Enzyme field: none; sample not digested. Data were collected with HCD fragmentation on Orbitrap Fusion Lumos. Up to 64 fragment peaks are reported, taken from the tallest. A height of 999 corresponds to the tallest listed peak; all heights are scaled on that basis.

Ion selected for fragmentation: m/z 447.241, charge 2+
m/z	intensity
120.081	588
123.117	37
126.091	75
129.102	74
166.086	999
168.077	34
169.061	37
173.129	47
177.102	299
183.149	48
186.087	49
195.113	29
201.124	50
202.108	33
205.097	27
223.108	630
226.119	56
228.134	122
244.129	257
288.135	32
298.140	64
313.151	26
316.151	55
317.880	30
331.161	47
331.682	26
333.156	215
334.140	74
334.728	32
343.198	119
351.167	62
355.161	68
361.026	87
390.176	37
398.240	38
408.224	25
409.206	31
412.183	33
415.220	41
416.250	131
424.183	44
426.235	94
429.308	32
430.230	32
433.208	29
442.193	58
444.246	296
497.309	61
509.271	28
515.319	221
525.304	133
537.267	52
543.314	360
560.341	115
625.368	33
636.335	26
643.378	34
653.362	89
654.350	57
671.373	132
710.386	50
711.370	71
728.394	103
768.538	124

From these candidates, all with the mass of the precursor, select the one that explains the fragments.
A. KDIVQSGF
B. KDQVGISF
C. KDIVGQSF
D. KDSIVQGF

Chosen: D (KDSIVQGF). b and y ions matched in the spectrum: 6 for A, 3 for B, 4 for C and 9 for D.

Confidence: 0.99
What each peak is:
y1 166.086
y2 223.108
y3 351.167
b2 244.129
b3 331.161
b4 444.246
b5 543.314
b6 671.373
b7 728.394
y2-H2O 205.097
y3-H2O 333.156
y3-NH3 334.140
y4-NH3 433.208
b2-H2O 226.119
b3-H2O 313.151
b4-H2O 426.235
b5-H2O 525.304
b6-H2O 653.362
b6-NH3 654.350
b7-H2O 710.386
b7-NH3 711.370
a4 416.250
a5 515.319
a6 643.378
internal SI-CO 173.129
internal QG 186.087
internal SI 201.124
internal VQ 228.134
internal DSI-H2O 298.140
internal DSI 316.151
internal IVQG 398.240
internal DSIV 415.220
imm(F) 120.081